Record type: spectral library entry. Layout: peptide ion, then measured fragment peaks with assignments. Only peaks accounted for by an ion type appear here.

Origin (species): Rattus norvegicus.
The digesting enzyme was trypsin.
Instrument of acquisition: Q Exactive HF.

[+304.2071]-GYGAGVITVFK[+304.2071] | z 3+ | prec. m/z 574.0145
120.08 [0.141] <imm(F)>,
136.08 [0.089] <imm(Y)>,
173.13 [0.093] <internal TV-CO>,
197.13 [0.086] <internal IT-H2O>,
201.12 [0.041] <internal TV>,
215.14 [0.051] <internal IT>,
305.21 [0.081] <tag ion>,
362.24 [0.025] <b1+>,
451.32 [0.396] <y1+>,
525.30 [0.039] <b2+>,
582.32 [0.112] <b3+>,
598.39 [0.693] <y2+>,
625.36 [0.026] <a4+>,
653.36 [0.219] <b4+>,
697.46 [0.129] <y3+>,
710.38 [1.000] <b5+>,
781.45 [0.131] <a6+>,
798.50 [0.152] <y4+>,
809.45 [0.692] <b6+>,
911.59 [0.025] <y5+>,
922.53 [0.067] <b7+>,
1005.57 [0.143] <b8-H2O+>,
1023.58 [0.059] <b8+>
Probability correct: 99%

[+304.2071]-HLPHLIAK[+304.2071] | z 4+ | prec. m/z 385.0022
110.07 [0.575] <imm(H)>,
207.12 [0.442] <internal PH-CO>,
221.64 [0.095] <b1++>,
223.16 [0.044] <internal HL-CO>,
235.12 [0.222] <internal PH>,
251.15 [0.047] <internal HL>,
278.18 [0.049] <b2++>,
305.21 [0.215] <tag ion>,
348.20 [0.084] <internal LPH>,
395.24 [0.232] <b4++>,
414.28 [0.126] <a1+>,
434.30 [0.015] <y1-NH3+>,
442.27 [0.708] <b1+>,
451.32 [0.508] <y1+>,
522.36 [0.778] <y2+>,
527.36 [0.095] <a2+>,
555.36 [1.000] <b2+>,
635.44 [0.058] <y3+>,
652.41 [0.255] <b3+>,
748.52 [0.020] <y4+>,
789.47 [0.068] <b4+>
Probability correct: 85%
Not ruled out: [+304.2071]-HLPHLLAK[+304.2071], 15%

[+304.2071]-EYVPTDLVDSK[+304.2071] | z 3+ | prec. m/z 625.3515
136.08 [0.171] <imm(Y)>,
296.12 [0.200] <internal PTD-H2O>,
305.21 [0.245] <tag ion>,
314.13 [0.272] <internal PTD>,
434.26 [0.109] <b1+>,
451.32 [0.650] <y1+>,
538.35 [0.285] <y2+>,
597.32 [0.471] <b2+>,
653.38 [0.502] <y3+>,
668.39 [0.130] <a3+>,
696.39 [1.000] <b3+>,
752.45 [0.165] <y4+>,
1009.52 [0.484] <b6+>
Probability correct: 99%

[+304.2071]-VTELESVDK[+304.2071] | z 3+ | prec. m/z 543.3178
159.11 [0.185] <internal SV-CO>,
187.11 [0.054] <internal SV>,
243.13 [0.050] <internal EL>,
305.21 [0.124] <tag ion>,
376.29 [0.056] <a1+>,
404.28 [0.257] <b1+>,
451.32 [0.471] <y1+>,
487.32 [0.071] <b2-H2O+>,
505.33 [0.115] <b2+>,
548.34 [0.026] <y2-H2O+>,
566.35 [0.838] <y2+>,
606.38 [0.078] <a3+>,
616.36 [0.117] <b3-H2O+>,
634.37 [1.000] <b3+>,
665.41 [0.124] <y3+>,
719.46 [0.060] <a4+>,
729.45 [0.026] <b4-H2O+>,
747.46 [0.438] <b4+>,
752.45 [0.142] <y4+>,
876.50 [0.180] <b5+>,
881.49 [0.028] <y5+>,
945.52 [0.281] <b6-H2O+>,
963.53 [0.098] <b6+>
Probability correct: 99%